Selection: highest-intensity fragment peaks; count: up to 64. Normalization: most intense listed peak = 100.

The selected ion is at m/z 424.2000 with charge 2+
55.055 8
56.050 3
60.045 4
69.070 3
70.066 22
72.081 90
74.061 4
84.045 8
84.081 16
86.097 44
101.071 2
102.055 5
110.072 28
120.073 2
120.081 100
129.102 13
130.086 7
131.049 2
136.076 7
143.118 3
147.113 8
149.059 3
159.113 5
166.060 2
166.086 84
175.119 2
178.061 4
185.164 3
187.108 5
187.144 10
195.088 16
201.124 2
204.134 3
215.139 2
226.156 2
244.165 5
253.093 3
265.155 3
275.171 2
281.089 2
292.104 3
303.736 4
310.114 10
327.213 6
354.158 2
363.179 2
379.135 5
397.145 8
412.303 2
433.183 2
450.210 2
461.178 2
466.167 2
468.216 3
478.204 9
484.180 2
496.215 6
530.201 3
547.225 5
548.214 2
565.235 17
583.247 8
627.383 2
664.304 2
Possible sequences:
* GHDSVSVF | 0.99
Mods: none | Calculated mass: 846.3872 Da | Matched intensity: 64% | Bonds covered: 6 of 7 | Measured neutral mass: 846.385 Da
Ions assigned: imm(S) at 60.045; imm(V) at 72.081; imm(H) at 110.072; imm(F) at 120.081; int. SV-CO at 159.113; y1 at 166.086; int. SV at 187.108; b2 at 195.088; int. HD at 253.093; y2 at 265.155; b3-H2O at 292.104; b3 at 310.114; b4-H2O at 379.135; b4 at 397.145; a5 at 468.216; b5-H2O at 478.204; b5 at 496.215; b6-H2O at 565.235; b6 at 583.247; b7-H2O at 664.304

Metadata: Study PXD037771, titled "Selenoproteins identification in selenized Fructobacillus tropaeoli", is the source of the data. Species: Fructobacillus tropaeoli. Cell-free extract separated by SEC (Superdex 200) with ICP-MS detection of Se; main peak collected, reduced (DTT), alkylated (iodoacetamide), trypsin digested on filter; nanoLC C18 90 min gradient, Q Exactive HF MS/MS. Recorded for this sample: strain: CRL 2034; material: cell-free extract; medium: MRSf; time: 24 h growth; extract: size-exclusion chromatography selenium peak fraction, trypsin digest. Peptides were produced with trypsin as the protease. MS2 spectra: HCD, acquired on Q Exactive HF.